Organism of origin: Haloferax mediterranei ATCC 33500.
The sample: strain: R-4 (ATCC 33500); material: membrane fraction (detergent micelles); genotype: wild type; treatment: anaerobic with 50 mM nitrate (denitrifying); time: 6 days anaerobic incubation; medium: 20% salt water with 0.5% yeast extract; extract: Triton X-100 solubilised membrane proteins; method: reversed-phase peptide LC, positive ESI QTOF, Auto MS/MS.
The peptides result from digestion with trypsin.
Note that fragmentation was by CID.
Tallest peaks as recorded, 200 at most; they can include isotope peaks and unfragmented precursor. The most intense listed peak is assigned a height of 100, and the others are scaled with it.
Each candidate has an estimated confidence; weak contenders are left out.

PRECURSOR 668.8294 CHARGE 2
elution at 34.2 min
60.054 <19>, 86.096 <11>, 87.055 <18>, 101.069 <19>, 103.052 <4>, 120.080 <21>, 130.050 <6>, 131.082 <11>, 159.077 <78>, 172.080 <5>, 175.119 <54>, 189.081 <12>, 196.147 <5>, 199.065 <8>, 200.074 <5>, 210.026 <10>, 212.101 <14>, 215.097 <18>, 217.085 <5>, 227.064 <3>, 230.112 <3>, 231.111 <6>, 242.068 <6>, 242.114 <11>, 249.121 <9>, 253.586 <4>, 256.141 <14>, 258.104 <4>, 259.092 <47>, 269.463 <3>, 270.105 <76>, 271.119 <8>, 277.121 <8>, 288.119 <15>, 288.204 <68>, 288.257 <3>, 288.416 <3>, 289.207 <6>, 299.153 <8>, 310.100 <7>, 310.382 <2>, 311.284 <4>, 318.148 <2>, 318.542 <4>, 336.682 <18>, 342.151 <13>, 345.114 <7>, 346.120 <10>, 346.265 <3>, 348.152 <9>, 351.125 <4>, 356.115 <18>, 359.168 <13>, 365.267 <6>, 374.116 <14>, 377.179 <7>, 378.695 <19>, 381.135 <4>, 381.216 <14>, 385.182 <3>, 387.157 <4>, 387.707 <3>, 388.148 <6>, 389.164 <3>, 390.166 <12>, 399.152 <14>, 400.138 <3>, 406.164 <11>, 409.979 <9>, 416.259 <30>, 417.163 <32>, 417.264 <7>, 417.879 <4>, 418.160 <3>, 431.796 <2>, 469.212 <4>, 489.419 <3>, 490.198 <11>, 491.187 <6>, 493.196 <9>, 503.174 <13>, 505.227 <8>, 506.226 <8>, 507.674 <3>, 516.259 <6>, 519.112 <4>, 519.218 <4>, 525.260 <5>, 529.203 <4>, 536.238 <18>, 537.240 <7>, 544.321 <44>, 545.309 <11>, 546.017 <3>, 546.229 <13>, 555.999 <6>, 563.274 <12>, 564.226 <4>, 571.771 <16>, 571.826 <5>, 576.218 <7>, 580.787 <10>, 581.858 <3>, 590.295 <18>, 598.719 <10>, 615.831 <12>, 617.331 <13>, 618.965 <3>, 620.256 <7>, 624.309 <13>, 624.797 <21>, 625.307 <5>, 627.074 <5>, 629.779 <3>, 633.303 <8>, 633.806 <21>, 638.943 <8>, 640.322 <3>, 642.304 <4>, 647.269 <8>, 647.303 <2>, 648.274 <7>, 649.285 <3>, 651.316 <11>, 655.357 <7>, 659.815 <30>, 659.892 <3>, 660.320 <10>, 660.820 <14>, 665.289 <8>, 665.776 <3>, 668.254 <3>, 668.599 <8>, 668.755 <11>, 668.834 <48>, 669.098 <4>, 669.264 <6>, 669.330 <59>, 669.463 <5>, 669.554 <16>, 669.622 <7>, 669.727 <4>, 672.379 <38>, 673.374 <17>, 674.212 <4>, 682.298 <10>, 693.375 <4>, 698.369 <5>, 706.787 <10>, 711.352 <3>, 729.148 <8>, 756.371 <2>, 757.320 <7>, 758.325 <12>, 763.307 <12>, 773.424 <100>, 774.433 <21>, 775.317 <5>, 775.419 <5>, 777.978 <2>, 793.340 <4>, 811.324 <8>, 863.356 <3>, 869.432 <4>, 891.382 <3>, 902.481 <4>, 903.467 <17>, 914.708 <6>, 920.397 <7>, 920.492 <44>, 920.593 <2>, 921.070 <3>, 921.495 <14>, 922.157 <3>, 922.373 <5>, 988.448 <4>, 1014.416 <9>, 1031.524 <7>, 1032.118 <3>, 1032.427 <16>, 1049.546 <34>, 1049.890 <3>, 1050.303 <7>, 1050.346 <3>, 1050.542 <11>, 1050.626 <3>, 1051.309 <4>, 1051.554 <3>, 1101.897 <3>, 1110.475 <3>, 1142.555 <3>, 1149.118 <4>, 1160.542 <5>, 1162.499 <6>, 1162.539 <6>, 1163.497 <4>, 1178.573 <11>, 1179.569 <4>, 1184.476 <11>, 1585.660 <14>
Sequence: ASEEFTQQQLR, 99%
Elemental formula: C56H89N17O21 | Monoisotopic mass: 1335.6419 Da | Share of listed intensity explained: 49% | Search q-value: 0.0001 | Source protein: Poly(3-hydroxyalkanoate) granule-associated 12 kDa protein (gap12, I3R9Z1) | Protein positions: 22-32 | Taxon: Haloferax mediterranei | Observed mass: 1335.644 Da | Order not shown by the fragments: none
Assignments:
* 773.424 = y6+
* 159.077 = b2+
* 270.105 = b3-H2O+
* 288.204 = y2+
* 175.119 = y1+
* 259.092 = int. EE
* 920.492 = y7+
* 544.321 = y4+
* 672.379 = y5+
* 1049.546 = y8+
* 417.163 = b4+
* 416.259 = y3+
* 659.815 = precursor-H2O++
* 120.080 = Imm-F
* 624.797 = y10-NH3++
* 774.433 = y6+ isotope
* 536.238 = a5+
* 903.467 = y7-NH3+
* 1032.427 = b9-NH3+
* 288.119 = b3+
* 921.495 = y7+ isotope
* 660.820 = precursor-H2O++ 2nd isotope
* 212.101 = int. TQ-H2O
* 399.152 = b4-H2O+
* 546.229 = b5-H2O+
* 624.309 = y10-H2O++
* 131.082 = a2+
* 1178.573 = y9+
* 86.096 = Imm-L/I
* 406.164 = int. EEF
* 660.320 = precursor-H2O++ isotope
* 580.787 = y9-H2O++
* 493.196 = int. SEEF
* 249.121 = int. FT
* 633.303 = y10++
* 506.226 = int. EFTQ
* 665.289 = b6+
* 647.269 = b6-H2O+
* 537.240 = a5+ isotope
* 655.357 = y5-NH3+
* 1031.524 = y8-H2O+
* 417.264 = y3+ isotope
* 1162.539 = b10+
* 231.111 = int. FT-H2O
* 516.259 = y8-H2O++
* 388.148 = int. EEF-H2O
* 289.207 = y2+ isotope
* 775.317 = b7-H2O+
* 564.226 = b5+
* 1179.569 = y9+ isotope
* 902.481 = y7-H2O+
* 793.340 = b7+
* 385.182 = int. QQQ
* 230.112 = int. TQ
* 389.164 = a4+